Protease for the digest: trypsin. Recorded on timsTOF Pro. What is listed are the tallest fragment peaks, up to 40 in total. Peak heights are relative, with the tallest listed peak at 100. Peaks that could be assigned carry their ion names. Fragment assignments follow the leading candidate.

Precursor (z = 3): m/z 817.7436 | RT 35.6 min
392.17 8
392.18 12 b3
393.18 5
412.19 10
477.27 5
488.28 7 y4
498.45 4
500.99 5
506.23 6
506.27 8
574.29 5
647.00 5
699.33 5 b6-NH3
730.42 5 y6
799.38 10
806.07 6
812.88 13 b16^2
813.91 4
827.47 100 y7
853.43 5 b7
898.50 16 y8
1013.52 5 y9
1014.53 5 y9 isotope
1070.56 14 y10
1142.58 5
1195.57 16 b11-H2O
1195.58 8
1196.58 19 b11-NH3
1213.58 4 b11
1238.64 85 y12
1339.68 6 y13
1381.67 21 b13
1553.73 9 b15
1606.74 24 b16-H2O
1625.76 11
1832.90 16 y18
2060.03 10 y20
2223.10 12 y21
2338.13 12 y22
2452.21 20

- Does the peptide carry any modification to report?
  No, nothing to report.

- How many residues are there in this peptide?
  Peptide length = 23 residues.

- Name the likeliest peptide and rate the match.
  IDYINPHATSTPAGDAPEIEAIR (confidence 99%)